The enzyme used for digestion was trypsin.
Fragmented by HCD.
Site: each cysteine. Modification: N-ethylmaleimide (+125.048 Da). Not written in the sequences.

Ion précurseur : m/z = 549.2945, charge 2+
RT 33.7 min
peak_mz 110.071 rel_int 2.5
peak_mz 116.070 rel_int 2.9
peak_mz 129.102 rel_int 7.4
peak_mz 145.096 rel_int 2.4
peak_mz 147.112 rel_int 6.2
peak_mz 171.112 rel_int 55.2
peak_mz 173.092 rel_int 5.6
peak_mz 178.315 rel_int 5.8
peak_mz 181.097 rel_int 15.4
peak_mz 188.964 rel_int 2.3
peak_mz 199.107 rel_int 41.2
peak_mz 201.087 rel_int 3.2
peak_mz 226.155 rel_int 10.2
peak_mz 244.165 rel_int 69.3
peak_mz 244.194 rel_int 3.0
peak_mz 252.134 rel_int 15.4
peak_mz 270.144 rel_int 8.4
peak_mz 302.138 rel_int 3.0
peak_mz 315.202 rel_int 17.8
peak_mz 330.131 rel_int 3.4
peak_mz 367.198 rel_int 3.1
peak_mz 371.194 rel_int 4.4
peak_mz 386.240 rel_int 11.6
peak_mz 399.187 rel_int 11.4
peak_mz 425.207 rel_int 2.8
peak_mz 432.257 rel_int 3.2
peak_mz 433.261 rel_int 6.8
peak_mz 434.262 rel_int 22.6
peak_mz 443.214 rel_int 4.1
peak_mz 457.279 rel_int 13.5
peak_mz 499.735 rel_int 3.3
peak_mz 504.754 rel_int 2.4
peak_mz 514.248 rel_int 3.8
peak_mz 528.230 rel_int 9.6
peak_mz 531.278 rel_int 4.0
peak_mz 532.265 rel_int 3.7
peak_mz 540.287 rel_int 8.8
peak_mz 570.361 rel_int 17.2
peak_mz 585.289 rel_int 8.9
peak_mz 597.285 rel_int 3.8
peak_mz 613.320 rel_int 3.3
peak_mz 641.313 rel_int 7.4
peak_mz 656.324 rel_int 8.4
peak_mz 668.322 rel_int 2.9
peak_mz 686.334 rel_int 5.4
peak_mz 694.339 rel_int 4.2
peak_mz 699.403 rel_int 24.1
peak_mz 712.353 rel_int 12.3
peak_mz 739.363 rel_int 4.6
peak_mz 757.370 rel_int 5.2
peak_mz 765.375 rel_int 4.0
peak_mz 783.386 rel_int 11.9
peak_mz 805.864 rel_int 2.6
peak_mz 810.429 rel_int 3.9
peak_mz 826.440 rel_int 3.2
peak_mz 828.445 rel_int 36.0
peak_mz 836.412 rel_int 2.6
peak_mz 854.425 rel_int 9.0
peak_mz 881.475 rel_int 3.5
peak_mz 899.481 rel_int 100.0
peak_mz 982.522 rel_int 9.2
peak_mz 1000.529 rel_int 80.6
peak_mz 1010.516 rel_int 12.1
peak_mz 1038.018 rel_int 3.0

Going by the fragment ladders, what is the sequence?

With m/z 549.2945 and charge 2+, the precursor has a neutral mass of 1096.574 Da.

y ladder, starting at 19.018 for water plus a proton, read from the C-terminus:
y1 147.112: +128.094 = K
y2 244.165: +97.053 = P
y3 315.202: +71.037 = A
y4 386.240: +71.038 = A
y5 457.279: +71.039 = A
y6 570.361: +113.082 = L/I
y7 699.403: +129.042 = E
y8 828.445: +129.042 = E
y9 899.481: +71.036 = A
y10 1000.529: +101.048 = T
What remains between the final y ion and the whole peptide (MH+)? 97.05 = P

b series from the N-terminal end, starting value H+ (1.007):
b2 199.107: +198.100 = possibly P + T
b3 270.144: +71.037 = A
b4 399.187: +129.043 = E
b5 528.230: +129.043 = E
b6 641.313: +113.083 = L/I
b7 712.353: +71.040 = A
b8 783.386: +71.033 = A
b9 854.425: +71.039 = A
Mass difference, last b ion to MH+ minus H2O: 225.15 = possibly K + P

PTAEELAAAPK matches; calculated mass 1096.576 Da. Telling L from I takes more than these masses.

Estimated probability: 0.99
Ions assigned: y1-H2O at 129.102, int. TA-CO at 145.096, y1 at 147.112, a2 at 171.112, int. TA at 173.092, b2-H2O at 181.097, b2 at 199.107, int. AE at 201.087, y2-H2O at 226.155, y2 at 244.165, b3-H2O at 252.134, b3 at 270.144, y3 at 315.202, int. AEE at 330.131, a4 at 371.194, y4 at 386.240, b4 at 399.187, int. AEEL at 443.214, y5 at 457.279, b5 at 528.230, precursor-H2O++ at 540.287, y6 at 570.361, a6 at 613.320, b6 at 641.313, b7-H2O at 694.339, y7 at 699.403, b7 at 712.353, b8-H2O at 765.375, b8 at 783.386, y8-H2O at 810.429, y8 at 828.445, b9-H2O at 836.412, b9 at 854.425, y9-H2O at 881.475, y9 at 899.481, y10-H2O at 982.522, y10 at 1000.529